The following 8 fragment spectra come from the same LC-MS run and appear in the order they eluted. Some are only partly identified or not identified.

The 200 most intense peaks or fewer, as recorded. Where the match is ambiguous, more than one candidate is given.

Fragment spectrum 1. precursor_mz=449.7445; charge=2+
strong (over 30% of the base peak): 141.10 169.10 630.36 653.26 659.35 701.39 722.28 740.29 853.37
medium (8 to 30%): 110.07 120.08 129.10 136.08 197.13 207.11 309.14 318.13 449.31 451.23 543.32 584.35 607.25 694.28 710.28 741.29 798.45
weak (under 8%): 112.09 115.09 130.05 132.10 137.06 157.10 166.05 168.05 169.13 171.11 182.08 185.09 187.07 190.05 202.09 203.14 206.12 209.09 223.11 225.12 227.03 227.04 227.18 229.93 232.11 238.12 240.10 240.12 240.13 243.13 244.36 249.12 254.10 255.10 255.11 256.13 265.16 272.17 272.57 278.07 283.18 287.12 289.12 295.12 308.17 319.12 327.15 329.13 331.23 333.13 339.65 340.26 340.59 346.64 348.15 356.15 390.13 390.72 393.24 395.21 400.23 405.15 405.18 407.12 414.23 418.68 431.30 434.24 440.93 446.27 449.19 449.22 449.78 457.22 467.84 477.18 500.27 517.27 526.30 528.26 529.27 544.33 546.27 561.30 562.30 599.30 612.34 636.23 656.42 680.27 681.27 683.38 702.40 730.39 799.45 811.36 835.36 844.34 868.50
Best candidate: APAPQCKAL - 0.90
PTMs: none | Formula: C39H67N11O11S | Theoretical neutral mass: 897.4742 Da | Bonds covered: 7 of 8 | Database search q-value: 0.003 | Protein's organism: Homo sapiens
Fragment matches: y_1 132.10; y_2 203.14; y_3 331.23; y_4 434.24; y_6 659.35; y_7 730.39; y_8++ 414.23; b_2 169.10; b_3 240.13; a_2 141.10

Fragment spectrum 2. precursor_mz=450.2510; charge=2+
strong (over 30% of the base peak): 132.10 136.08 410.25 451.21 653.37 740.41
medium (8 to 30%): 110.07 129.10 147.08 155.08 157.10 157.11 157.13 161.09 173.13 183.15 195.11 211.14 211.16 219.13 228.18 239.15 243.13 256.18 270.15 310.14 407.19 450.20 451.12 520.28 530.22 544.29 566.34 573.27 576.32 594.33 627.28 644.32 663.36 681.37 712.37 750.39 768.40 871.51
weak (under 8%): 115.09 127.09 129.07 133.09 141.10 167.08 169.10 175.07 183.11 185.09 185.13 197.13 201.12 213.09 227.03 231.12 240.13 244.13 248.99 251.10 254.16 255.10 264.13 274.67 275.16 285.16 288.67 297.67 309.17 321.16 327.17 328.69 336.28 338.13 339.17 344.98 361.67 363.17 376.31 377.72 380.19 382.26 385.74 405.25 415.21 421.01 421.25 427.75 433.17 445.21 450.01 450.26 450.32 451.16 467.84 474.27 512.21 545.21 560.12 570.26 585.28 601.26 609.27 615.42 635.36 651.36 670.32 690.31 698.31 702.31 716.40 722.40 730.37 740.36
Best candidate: RVPGPSSSL - 0.90
PTMs: none | Formula: C38H66N12O13 | Theoretical neutral mass: 898.4872 Da | Bonds covered: 5 of 8 | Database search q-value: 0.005 | Protein's organism: Homo sapiens
Fragment matches: y_1 132.10; y_2 219.13; y_7 644.32; b_2 256.18; b_4 410.25; b_6 594.33; b_6++ 297.67; b_7 681.37; b_8 768.40; y_2-H2O 201.12; b_2-NH3 239.15; b_6-H2O 576.32; b_6-H2O++ 288.67; b_7-H2O 663.36; b_8-H2O 750.39; a_2 228.18; a_4 382.26; a_6 566.34; a_7 653.37; a_8 740.41; int(PGPS) 339.17

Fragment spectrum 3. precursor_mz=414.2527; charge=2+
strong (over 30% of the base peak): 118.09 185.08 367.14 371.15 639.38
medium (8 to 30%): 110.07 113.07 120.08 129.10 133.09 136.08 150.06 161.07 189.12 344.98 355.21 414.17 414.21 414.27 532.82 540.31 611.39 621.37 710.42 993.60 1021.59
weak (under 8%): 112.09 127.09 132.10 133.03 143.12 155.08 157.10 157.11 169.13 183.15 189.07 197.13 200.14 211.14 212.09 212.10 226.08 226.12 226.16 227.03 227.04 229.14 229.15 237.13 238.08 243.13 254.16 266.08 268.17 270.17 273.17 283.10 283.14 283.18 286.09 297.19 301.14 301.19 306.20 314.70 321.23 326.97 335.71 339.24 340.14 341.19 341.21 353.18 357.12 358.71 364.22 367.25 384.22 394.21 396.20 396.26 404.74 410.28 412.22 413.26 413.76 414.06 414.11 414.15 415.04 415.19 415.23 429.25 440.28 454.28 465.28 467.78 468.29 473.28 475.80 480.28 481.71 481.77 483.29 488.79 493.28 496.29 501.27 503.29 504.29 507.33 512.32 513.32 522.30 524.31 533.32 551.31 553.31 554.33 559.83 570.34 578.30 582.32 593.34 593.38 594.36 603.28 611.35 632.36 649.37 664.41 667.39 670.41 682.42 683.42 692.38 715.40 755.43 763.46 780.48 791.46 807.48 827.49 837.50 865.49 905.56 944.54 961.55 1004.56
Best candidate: KPLGGSVAV - 0.95
PTMs: none | Formula: C37H66N10O11 | Theoretical neutral mass: 826.4913 Da | Bonds covered: 6 of 8 | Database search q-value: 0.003 | Protein's organism: Homo sapiens
Fragment matches: y_1 118.09; y_2 189.12; b_2 226.16; b_3 339.24; b_4 396.26; b_6 540.31; b_7 639.38; b_8 710.42; b_3-H2O 321.23; b_6-H2O 522.30; b_7-H2O 621.37; a_6 512.32; a_7 611.39; a_8 682.42; int(PLG) 268.17; int(PLGGS) 412.22; a_6 iso1 513.32
Further peaks fit a co-eluting peptide: RPIEGRVVNAM, 3+, precursor 414.56. Ions: y_1 150.06; b_2 254.16; b_3 367.25; b_4 496.29; b_5 553.31; b_9 1021.59

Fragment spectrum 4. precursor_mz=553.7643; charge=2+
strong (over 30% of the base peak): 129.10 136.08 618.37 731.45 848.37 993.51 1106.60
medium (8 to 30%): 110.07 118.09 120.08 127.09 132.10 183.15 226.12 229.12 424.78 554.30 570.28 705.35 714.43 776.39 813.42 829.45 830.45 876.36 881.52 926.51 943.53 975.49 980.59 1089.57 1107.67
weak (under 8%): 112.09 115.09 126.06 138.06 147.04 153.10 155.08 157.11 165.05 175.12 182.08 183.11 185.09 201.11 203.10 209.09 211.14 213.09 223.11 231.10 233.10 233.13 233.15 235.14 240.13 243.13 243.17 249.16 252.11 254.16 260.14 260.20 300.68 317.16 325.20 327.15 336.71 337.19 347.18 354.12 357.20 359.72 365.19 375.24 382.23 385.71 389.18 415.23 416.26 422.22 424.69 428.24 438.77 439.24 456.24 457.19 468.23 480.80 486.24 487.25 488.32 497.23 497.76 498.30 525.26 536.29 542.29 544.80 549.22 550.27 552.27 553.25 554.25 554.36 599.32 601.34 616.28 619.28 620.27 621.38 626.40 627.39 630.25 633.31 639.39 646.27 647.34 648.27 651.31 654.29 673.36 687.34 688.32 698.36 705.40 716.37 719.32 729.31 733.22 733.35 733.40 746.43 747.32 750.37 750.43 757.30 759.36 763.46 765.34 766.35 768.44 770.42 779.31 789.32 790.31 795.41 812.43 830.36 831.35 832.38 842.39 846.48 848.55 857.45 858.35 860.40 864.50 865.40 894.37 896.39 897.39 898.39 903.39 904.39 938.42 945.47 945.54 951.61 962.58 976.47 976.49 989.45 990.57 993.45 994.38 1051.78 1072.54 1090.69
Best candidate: LPMKEGCTEV - 0.25
Fragment matches: y_1 118.09; y_7 765.34; y_8 896.39; y_9 993.45; y_9++ 497.23; b_2 211.14; b_5 599.32; b_7 759.36; b_8 860.40; b_9 989.45; y_2-H2O 229.12; b_8-H2O 842.39; a_2 183.15; y_7 iso1 766.35; y_8 iso1 897.39

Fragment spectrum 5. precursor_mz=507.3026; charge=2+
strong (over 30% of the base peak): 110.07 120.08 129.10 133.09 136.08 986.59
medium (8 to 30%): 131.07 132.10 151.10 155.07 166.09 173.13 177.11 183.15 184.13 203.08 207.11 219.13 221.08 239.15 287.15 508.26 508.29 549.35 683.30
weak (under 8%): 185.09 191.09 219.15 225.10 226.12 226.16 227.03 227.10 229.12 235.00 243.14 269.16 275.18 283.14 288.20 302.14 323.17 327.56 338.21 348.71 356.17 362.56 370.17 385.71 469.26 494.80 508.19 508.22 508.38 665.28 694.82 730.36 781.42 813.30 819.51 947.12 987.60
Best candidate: unidentified

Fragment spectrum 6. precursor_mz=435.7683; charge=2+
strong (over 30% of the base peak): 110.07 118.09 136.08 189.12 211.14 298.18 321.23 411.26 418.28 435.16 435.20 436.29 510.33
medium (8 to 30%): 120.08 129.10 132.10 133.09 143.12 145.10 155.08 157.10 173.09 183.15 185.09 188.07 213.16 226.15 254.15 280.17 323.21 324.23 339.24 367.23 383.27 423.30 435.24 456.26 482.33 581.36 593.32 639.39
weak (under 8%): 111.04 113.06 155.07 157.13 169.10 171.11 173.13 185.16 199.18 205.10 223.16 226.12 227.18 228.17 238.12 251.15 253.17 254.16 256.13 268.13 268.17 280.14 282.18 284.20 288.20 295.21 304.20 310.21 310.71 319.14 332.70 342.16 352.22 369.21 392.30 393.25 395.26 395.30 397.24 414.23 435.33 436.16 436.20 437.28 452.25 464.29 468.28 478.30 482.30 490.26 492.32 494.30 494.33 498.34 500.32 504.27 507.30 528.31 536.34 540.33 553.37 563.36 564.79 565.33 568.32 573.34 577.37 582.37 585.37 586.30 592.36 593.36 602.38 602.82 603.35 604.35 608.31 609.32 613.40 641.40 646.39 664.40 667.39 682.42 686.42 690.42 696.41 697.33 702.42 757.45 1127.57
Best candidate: SPILVATAV - 0.98
PTMs: none | Formula: C40H71N9O12 | Theoretical neutral mass: 869.5222 Da | Bonds covered: 7 of 8 | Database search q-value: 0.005
Fragment matches: y_1 118.09; y_2 189.12; b_2 185.09; b_3 298.18; b_4 411.26; b_5 510.33; b_6 581.36; b_7 682.42; y_2-H2O 171.11; b_3-H2O 280.17; b_4-H2O 393.25; b_5-H2O 492.32; b_6-H2O 563.36; b_7-H2O 664.40; a_2 157.10; a_4 383.27; a_5 482.33; a_6 553.37; int(LVA) 284.20; int(PIL) 324.23; int(PILV) 423.30; int(PILVA) 494.33; b_6 iso1 582.37

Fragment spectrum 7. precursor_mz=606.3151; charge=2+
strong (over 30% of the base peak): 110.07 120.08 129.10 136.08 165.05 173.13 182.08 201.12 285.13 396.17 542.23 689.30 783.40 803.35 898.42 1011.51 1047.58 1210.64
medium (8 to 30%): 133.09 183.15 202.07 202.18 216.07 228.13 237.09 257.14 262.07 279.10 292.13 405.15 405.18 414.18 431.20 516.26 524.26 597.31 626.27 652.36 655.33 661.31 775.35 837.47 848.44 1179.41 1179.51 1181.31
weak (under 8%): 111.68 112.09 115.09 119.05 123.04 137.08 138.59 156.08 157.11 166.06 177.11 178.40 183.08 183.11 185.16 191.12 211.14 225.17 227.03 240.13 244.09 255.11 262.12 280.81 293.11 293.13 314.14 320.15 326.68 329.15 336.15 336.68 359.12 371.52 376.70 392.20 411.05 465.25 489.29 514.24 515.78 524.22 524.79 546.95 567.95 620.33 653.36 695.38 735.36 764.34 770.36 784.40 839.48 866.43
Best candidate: TVIDMKWRY - 0.98
PTMs: none | Formula: C56H86N14O14S | Theoretical neutral mass: 1210.6169 Da | Bonds covered: 6 of 8 | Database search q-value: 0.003 | Protein's organism: Homo sapiens
Fragment matches: y_1 182.08; y_3 524.26; y_4 652.36; y_4++ 326.68; y_5 783.40; y_5++ 392.20; y_6 898.42; y_7 1011.51; b_2 201.12; b_8++ 515.78; b_2-H2O 183.11; a_2 173.13; p-H2O++ 597.31; R-NH3 immonium 112.09; Y immonium 136.08; Y immonium iso1 137.08; y_1 iso1 183.08; y_4 iso1 653.36; y_5 iso1 784.40
Further peaks fit a co-eluting peptide: HFEQFNINY, 2+, precursor 606.28. Ions: b_2 285.13; b_3 414.18; b_4 542.23; b_5 689.30; b_6 803.35

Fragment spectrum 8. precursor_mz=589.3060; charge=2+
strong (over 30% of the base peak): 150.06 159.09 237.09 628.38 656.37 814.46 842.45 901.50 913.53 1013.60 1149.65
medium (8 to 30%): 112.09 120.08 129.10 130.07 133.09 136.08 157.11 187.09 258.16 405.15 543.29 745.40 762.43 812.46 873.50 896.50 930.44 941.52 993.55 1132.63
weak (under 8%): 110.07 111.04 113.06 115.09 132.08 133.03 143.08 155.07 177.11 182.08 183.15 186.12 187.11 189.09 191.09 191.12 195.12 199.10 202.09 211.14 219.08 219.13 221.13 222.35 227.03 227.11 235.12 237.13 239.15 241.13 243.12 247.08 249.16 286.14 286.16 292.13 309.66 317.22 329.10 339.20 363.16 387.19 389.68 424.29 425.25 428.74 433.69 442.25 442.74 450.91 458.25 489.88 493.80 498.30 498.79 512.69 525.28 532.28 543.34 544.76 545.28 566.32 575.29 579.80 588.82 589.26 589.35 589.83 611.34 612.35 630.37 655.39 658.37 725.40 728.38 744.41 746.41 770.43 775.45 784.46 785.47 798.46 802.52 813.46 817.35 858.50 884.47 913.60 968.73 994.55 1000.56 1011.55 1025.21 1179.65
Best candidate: RPTSTIWVSM - 0.98
PTMs: none | Formula: C52H84N14O15S | Theoretical neutral mass: 1176.5961 Da | Bonds covered: 5 of 9 | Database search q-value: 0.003 | Protein's organism: Homo sapiens
Fragment matches: y_1 150.06; y_2 237.09; b_5 543.29; b_6 656.37; b_7 842.45; b_8 941.52; y_2-H2O 219.08; b_2-NH3 237.13; b_5-H2O 525.28; a_6 628.38; a_7 814.46; a_8 913.53; int(PTS) 286.14; int(PTST) 387.19; R-NH3 immonium 112.09; W immonium 159.09

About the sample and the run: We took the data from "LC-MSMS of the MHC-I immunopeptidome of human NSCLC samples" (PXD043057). Sample: Homo sapiens. Experimental condition: material: lung tumor tissue; clinical group: non-small cell lung carcinoma; extract: MHC class I immunoprecipitation (W6/32), eluted peptides. Digestion enzyme: none used. Spectrometer: orbitrap.